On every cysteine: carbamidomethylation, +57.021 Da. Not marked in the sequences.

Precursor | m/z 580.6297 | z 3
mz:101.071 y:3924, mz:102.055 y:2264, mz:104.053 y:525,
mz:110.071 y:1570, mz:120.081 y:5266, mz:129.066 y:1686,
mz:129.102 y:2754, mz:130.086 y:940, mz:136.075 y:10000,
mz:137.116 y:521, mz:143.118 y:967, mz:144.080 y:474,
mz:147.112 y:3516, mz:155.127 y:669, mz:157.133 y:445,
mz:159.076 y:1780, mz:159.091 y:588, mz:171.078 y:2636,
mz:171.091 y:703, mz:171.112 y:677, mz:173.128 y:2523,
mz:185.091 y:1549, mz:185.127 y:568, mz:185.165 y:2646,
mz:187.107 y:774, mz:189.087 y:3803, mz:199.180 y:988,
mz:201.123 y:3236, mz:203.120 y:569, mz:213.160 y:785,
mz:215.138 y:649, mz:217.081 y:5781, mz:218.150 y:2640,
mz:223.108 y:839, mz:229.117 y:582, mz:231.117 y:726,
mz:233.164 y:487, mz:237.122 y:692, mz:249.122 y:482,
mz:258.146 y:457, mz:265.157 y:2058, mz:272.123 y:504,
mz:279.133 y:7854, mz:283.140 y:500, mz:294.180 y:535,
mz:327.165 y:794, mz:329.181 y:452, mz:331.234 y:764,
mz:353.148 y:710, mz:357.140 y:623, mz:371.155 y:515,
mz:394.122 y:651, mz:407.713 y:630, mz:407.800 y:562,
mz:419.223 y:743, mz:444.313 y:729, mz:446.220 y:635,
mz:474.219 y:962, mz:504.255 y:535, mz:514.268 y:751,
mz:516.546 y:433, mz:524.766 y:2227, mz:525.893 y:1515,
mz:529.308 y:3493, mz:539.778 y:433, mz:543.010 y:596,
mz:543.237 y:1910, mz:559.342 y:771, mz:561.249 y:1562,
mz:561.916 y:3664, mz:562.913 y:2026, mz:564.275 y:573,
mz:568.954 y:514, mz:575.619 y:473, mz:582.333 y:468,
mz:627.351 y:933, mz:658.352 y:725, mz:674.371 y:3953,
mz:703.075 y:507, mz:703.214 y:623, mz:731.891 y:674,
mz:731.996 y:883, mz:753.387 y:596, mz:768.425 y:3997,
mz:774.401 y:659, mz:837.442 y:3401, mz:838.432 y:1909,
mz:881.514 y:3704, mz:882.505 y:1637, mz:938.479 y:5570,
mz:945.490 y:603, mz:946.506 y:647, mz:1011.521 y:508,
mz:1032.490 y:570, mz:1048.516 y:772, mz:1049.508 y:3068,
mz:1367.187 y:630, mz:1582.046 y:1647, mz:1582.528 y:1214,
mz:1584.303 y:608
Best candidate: TDTGVSLQTYDDLLAK
Confidence: 99%
Calculated monoisotopic mass: 1738.8625 Da
Share of listed intensity explained: 43%
Organism: Homo sapiens
Neutral mass: 1738.867 Da
Order taken from the database: T1-D2, T3-V5, L7-Q8
Peaks accounted for:
- y1, 147.112
- y2, 218.150
- y3, 331.234
- y4, 444.313
- y5, 559.342
- y6, 674.371
- y7, 837.442
- y7^2+, 419.223
- y8, 938.479
- b2, 217.081
- b5, 474.219
- b6, 561.249
- y1-18, 129.102
- y1-17, 130.086
- y2-17, 201.123
- y6-17^2+, 329.181
- y9-18, 1048.516
- y9-17, 1049.508
- y9-18^2+, 524.766
- y14-18^2+, 753.387
- b4-18, 357.140
- b6-18, 543.237
- a2, 189.087
- a5, 446.220
- internal-TGV, 258.146
- internal-YDD, 394.122
- immonium Q, 101.071
- immonium Y, 136.075

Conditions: Origin (species): Homo sapiens. Sample details: material: FFPE prostate tissue; method: super-SILAC spike-in, SAX fractionation, Q Exactive. Protease used: trypsin. Fragment ions were generated by HCD.